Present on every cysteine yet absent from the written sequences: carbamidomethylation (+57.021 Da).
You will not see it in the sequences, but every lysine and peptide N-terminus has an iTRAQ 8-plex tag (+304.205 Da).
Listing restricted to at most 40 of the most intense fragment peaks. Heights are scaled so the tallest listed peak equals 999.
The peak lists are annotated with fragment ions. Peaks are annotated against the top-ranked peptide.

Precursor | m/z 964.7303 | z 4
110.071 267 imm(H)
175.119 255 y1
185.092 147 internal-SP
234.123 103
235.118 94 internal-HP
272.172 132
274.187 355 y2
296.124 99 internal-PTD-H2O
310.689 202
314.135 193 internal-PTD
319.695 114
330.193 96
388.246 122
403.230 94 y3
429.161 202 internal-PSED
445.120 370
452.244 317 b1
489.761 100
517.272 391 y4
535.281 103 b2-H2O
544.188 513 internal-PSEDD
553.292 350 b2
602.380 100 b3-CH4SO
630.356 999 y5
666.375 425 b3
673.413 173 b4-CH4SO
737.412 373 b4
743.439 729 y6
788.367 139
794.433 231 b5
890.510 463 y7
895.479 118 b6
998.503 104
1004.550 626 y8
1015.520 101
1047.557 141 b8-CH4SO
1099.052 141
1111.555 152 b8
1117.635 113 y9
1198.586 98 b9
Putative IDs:
* M(+15.99)TIAGTTDSPTDVTHHPIPSEDDINFILNEVR: confident, 99%
PTMs: oxidation on M1
Calculated mass: 3854.8940 Da
Backbone bonds with an ion: 17 of 31
Protein: Glycerol-3-phosphate dehydrogenase, mitochondrial (Gpd2, P35571)
Stretches of unproven order: T7-D8, P10-D23

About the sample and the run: The material is from Rattus rattus. Experimental condition: material: INS-1E insulinoma cells; strain: INS-1E. Protein digestion was performed with trypsin. Note that the data were acquired on LTQ Orbitrap Velos with HCD fragmentation.